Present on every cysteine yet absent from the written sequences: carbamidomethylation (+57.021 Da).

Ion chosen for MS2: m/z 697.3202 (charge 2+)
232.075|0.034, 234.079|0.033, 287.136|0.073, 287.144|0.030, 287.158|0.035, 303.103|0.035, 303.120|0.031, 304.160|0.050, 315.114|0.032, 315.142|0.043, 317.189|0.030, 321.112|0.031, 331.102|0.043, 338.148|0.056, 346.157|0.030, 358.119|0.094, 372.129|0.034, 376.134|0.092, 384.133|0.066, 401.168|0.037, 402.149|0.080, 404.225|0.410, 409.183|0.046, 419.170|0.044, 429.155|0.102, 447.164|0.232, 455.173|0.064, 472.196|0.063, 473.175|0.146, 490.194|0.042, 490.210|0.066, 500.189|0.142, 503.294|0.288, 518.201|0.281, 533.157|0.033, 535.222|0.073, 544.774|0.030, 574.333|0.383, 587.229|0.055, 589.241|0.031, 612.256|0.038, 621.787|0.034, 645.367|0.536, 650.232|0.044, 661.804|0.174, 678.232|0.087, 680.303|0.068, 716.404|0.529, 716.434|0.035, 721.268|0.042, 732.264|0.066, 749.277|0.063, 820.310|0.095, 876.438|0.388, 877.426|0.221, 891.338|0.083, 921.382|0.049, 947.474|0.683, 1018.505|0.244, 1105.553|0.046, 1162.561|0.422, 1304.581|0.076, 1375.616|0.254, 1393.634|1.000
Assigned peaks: y(3)+ +AAR = 317.189; y(4)+ +S = 404.225; y(5)+ +V = 503.294; y(6)+ +A = 574.333; y(7)+ +A = 645.367; y(8)+ +A = 716.404; y(9)+ +C = 876.438; y(10)+ +A = 947.474; y(11)+ +A = 1018.505; y(12)+ +S = 1105.553; y(13)+ +G = 1162.561; y(14)++ +C = 661.804; b(2)+ +AC = 232.075; b(4)+ +GS = 376.134; b(5)+ +A = 447.164; b(6)+ +A = 518.201; b(7)+ +C = 678.232; b(8)+ +A = 749.277; b(9)+ +A = 820.310; b(10)+ +A = 891.338; y(14)-H2O+ = 1304.581; b(4)-H2O+ = 358.119; b(5)-H2O+ = 429.155; b(6)-H2O+ = 500.189; a(5)+ = 419.170; a(6)+ = 490.210; parent+ = 1393.634; internal GSAA = 287.136
Call: ACGSAACAAAVSAAR
Est. probability: 99%
Theoretical neutral mass: 1392.6238 Da
Backbone bonds with an ion: 12 of 14
From protein: Diaminopimelate epimerase (dapF, Q57AW6)
Protein positions: 223-237

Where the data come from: The biological material was derived from Brucella abortus. The sample: material: cell lysate; extract: Strep-tag affinity pull-down of MpcA (MagStrep XT beads). Digestion of the proteins employed trypsin. The mass spectrometer was timsTOF Pro.